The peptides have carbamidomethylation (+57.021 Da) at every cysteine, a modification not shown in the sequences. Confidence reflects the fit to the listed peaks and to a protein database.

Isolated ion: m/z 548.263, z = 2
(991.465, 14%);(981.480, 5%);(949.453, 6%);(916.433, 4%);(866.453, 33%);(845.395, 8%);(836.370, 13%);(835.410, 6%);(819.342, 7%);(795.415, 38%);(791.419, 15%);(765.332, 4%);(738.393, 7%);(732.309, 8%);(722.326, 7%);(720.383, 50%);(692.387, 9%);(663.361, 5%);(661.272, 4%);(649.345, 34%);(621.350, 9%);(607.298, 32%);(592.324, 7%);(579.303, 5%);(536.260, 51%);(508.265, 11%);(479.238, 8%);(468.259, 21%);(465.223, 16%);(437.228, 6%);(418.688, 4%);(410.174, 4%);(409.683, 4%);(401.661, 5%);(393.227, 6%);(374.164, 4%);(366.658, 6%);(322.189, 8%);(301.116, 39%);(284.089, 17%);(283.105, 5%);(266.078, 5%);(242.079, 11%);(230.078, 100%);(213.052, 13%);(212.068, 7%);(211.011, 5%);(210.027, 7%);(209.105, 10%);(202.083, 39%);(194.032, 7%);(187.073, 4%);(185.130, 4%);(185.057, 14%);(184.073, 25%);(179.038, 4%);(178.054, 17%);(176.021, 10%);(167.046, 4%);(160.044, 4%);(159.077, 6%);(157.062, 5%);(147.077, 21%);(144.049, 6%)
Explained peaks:
  147.077 y_2
  468.259 y_5
  738.393 y_8
  795.415 y_9
  866.453 y_10
  981.480 y_11
  230.078 b_2
  301.116 b_3
  765.332 b_8
  836.370 b_9
  418.688 b_9^2
  949.453 b_10
  212.068 b_2-H2O
  213.052 b_2-NH3
  283.105 b_3-H2O
  284.089 b_3-NH3
  374.164 b_8-H2O^2
  819.342 b_9-NH3
  409.683 b_9-H2O^2
  410.174 b_9-NH3^2
  202.083 a_2
  159.077 int DA-CO
  185.130 int AI
  187.073 int DA
  209.105 int HA
  322.189 int HAI
  393.227 int HAIA
First choice: NDAGGNVHAIAG, almost certain
Monoisotopic mass: 1094.5105 Da | Protein: Large ribosomal subunit protein uL1 (rplA, Q1Q131) | Species: Kuenenia stuttgartiensis | Neutral mass: 1094.511 Da

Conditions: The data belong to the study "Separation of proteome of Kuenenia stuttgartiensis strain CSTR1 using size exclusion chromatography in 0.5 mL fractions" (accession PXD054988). organism=Candidatus Kuenenia stuttgartensis. Experimental condition: run type: fraction series; strain: CSTR1; material: cell extract; extract: size exclusion fraction F4 (0.5 mL); fraction: F4. The proteins underwent trypsin digestion. Acquisition details: instrument Orbitrap Fusion, fragmentation HCD.